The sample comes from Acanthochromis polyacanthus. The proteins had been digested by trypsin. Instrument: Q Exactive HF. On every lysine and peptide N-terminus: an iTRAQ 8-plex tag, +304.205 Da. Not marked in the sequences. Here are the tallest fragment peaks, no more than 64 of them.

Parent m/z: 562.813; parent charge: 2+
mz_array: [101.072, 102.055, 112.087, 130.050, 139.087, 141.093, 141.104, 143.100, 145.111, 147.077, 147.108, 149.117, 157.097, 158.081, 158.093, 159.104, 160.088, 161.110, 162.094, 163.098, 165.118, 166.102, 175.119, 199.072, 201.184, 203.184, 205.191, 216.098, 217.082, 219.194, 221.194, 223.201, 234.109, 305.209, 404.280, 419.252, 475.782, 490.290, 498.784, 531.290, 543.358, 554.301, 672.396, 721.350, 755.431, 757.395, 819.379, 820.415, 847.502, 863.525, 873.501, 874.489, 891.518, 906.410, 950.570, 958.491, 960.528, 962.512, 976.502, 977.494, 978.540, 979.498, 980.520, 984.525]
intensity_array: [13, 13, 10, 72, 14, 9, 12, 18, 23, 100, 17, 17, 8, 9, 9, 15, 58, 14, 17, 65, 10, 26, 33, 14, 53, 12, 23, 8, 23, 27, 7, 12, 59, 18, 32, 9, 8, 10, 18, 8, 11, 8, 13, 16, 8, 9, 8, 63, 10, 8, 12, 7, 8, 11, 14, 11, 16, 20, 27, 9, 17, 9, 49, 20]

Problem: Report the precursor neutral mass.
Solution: 1123.611 Da. Working: subtract the proton mass 1.00728 from the m/z, then multiply by 2.

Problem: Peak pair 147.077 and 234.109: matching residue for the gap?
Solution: That is a gap of 87.032, so it matches serine (S) (residue mass 87.032).

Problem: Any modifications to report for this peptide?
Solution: No reportable modification.

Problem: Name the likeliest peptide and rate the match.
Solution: VRETTSQ
Confidence in the match: strong, 95%

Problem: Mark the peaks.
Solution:
101.072,imm. Q
102.055,imm. E
112.087,imm. R-NH3
130.050,y1-NH3
147.077,y1
216.098,y2-H2O
217.082,y2-NH3
234.109,y2
404.280,b1
543.358,b2-NH3
554.301,parent-NH3²⁺
672.396,b3-NH3
721.350,y6
863.525,a5
873.501,b5-H2O
874.489,b5-NH3
891.518,b5
960.528,b6-H2O
978.540,b6